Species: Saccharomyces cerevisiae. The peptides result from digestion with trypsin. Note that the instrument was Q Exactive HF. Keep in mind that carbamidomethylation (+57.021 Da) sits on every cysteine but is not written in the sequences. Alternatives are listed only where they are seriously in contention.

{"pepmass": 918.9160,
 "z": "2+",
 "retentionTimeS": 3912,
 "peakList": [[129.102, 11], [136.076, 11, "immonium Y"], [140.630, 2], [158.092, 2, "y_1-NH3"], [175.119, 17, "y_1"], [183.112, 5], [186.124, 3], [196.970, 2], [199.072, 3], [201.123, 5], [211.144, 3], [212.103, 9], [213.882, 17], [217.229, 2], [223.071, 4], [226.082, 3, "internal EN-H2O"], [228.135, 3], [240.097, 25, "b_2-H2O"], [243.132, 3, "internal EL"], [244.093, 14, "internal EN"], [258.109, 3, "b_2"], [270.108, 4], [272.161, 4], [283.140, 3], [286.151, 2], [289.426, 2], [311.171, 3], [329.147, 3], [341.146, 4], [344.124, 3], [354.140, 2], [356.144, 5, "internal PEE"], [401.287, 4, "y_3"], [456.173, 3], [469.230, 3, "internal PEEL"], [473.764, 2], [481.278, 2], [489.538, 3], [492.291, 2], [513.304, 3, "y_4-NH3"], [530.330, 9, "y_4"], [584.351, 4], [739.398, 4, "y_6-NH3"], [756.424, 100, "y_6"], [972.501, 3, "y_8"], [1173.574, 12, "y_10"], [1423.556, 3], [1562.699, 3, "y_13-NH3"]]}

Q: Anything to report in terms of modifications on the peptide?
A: No reportable modification.

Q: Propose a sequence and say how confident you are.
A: EQENYSNTDPEELLR
Posterior probability: 99%

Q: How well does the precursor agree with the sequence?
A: The m/z should be 918.9160 in theory, so the error is +0.1 ppm.

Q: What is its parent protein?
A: VPS4-associated protein 1 (VFA1, P40080), residues 180 to 194.